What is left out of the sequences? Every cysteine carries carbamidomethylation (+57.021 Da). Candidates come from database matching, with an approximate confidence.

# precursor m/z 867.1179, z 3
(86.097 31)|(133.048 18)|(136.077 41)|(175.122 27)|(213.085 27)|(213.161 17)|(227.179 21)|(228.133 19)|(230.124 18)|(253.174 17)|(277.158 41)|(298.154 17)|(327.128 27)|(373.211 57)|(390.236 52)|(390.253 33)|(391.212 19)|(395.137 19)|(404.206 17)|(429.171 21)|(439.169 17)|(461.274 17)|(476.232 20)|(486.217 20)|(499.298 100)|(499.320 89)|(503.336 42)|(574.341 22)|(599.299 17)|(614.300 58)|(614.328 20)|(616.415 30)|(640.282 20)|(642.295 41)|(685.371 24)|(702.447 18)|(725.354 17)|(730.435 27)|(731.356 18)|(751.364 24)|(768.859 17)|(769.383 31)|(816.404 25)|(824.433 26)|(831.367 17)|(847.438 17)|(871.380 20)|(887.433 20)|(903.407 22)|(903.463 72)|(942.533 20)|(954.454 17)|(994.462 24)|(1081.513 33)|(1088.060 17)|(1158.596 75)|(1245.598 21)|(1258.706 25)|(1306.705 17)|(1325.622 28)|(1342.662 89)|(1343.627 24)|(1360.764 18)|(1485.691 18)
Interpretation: LYILLPLDCGVPDNLSMADPNIR
Match confidence: probable, 90%
Modifications: only the fixed ones
Elemental formula: C115H187N29O35S2
Calculated mass: 2598.3186 Da
Precursor mass error: +5.1 ppm
Explained intensity: 36%
Bond coverage: 11 of 22
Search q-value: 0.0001
From protein: Stimulator of interferon genes protein (STING1, Q86WV6)
Order not shown by the fragments: L1-Y2, P6-V11, D13-S16, P20-I22
Assigned peaks:
86.097  Imm-L/I
136.077  Imm-Y
175.122  y1
277.158  b2
390.236  b3
499.298  y4
503.336  b4
614.300  y11-H2O(2+)
614.328  y5
616.415  b5
642.295  internal PLDCGV
685.371  y6
816.404  y7
1245.598  y11
1325.622  y12-NH3
1342.662  y12

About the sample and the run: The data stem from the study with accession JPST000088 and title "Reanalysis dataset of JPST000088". The sample material stems from Homo sapiens. The proteins underwent trypsin digestion. Spectra were acquired on TripleTOF 5600.